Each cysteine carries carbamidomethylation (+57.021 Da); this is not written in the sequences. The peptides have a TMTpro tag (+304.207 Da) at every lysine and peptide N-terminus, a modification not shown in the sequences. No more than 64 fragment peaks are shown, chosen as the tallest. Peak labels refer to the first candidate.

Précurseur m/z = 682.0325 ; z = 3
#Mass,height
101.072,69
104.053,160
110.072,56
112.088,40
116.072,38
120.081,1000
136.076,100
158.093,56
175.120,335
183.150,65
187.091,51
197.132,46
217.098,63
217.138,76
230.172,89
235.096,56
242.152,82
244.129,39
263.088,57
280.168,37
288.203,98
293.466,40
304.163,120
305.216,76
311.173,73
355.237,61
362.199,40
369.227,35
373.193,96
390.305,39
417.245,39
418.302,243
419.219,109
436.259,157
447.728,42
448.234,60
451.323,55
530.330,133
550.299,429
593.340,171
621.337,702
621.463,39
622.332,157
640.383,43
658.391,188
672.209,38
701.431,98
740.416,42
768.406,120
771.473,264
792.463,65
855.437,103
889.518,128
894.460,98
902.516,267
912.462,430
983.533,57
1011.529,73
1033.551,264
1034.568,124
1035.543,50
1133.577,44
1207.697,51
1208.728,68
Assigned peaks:
  175.120 y1
  304.163 y2
  417.245 y3
  530.330 y4
  658.391 y5
  771.473 y6
  902.516 y7
  1033.551 y8
  436.259 b1
  550.299 b2
  621.337 b3
  768.406 b4
  855.437 b5
  912.462 b6
  1011.529 b7
  158.093 y1-NH3
  640.383 y5-H2O
  593.340 a3
  740.416 a4
  983.533 a7
  235.096 internal-MM-CO
  242.152 internal-LQ
  244.129 internal-SGV
  263.088 internal-MM
  355.237 internal-LQL
  373.193 internal-MLQ
  101.072 immonium Q
  104.053 immonium M
  112.088 immonium R-NH3
  120.081 immonium F
  305.216 cleaved tag
Top candidate: MNAFSGVMMLQLLER (0.99)
Mods: only the fixed ones | Chemical formula: C83[13C]7H151N21[15N]2O24S3 | Matched intensity: 70% | Cleavages seen: 14 of 14 | Protein match: Ethylmalonyl-CoA decarboxylase (Echdc1, Q9D9V3) | Location: 90-104 | Species: Mus musculus | Measured neutral mass: 2043.076 Da | Residues whose order the peaks leave open: none

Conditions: The sample was taken from Mus musculus. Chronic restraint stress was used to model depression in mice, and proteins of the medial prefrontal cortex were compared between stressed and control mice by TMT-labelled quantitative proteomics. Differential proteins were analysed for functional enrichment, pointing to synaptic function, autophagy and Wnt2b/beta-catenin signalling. Sample details: material: medial prefrontal cortex. Proteolysis was carried out with trypsin. The instrument in this experiment was Orbitrap Fusion Lumos.